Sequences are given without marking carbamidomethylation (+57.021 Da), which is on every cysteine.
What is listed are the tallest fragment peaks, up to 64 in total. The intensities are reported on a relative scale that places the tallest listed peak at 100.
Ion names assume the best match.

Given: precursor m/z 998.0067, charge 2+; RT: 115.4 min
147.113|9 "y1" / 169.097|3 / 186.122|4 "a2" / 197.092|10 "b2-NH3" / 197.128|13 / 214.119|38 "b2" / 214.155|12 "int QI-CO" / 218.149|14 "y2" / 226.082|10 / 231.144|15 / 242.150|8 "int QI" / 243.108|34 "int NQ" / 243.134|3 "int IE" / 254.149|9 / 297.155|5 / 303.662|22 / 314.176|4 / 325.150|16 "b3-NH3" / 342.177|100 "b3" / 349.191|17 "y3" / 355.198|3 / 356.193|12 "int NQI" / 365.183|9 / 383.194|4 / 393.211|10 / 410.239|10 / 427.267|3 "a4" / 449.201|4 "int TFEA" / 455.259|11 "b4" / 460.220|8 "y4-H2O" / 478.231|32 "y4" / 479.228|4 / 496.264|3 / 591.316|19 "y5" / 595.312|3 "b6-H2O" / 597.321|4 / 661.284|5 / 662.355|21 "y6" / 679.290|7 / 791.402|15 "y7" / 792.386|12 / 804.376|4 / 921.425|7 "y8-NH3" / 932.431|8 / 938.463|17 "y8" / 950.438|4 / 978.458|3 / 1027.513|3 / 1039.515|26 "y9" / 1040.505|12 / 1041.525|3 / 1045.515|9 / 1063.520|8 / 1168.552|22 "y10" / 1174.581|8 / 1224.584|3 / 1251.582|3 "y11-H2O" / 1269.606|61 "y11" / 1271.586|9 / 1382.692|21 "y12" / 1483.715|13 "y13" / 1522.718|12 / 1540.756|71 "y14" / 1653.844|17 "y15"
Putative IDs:
- VNQIGTLTETFEAIEMAK	confident, 99%
Mods: none
Explained intensity: 73%
Backbone bonds with an ion: 16 of 17
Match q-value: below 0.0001
From protein: Enolase (eno, Q8DTS9)
Residues: 342-359
Taxon: Streptococcus mutans
Stretches of unproven order: V1-N2

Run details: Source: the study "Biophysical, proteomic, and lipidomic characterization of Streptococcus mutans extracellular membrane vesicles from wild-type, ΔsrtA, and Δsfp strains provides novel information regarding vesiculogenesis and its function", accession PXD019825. Sampled organism(s): Streptococcus mutans serotype C. Experimental condition: material: cytoplasmic membrane; medium: Terleckyj defined medium; genotype: wild type. Enzyme used for proteolysis: trypsin. Spectrometer: Q Exactive HF.